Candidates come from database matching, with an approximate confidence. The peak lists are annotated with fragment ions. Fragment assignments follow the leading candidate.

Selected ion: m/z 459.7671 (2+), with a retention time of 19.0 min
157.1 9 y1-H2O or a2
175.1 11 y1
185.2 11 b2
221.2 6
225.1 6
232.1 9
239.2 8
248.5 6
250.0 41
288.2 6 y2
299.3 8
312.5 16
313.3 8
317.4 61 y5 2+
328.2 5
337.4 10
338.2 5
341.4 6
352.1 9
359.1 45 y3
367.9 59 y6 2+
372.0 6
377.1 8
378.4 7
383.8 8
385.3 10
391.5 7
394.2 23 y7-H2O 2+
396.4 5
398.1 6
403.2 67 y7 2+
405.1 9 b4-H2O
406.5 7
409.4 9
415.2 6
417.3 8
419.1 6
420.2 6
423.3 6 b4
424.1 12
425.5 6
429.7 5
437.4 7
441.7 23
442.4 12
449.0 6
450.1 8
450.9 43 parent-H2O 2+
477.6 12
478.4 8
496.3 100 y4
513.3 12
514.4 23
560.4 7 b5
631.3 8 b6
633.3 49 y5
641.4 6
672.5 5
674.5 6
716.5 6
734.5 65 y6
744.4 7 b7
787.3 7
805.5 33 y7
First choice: IATHHALR
Match confidence: 99%
Modifications: none; Share of listed intensity explained: 60%; Bond coverage: 7 of 7; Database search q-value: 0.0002; Order not shown by the fragments: none

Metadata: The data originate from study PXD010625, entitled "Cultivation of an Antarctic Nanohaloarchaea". Sample conditions: run type: fraction series; organism: Candidatus Nanohaloarchaeum antarcticus with Halorubrum lacusprofundi (enrichment co-culture); material: cells (whole cell protein extract); extract: SDS-PAGE gel slice, in-gel trypsin digest; fraction: gel slice 95-175 kDa. The proteins were cleaved with trypsin. What were the spectra measured on? Orbitrap Fusion Lumos. Low-resolution MS/MS; allow 0.5 m/z on fragment masses.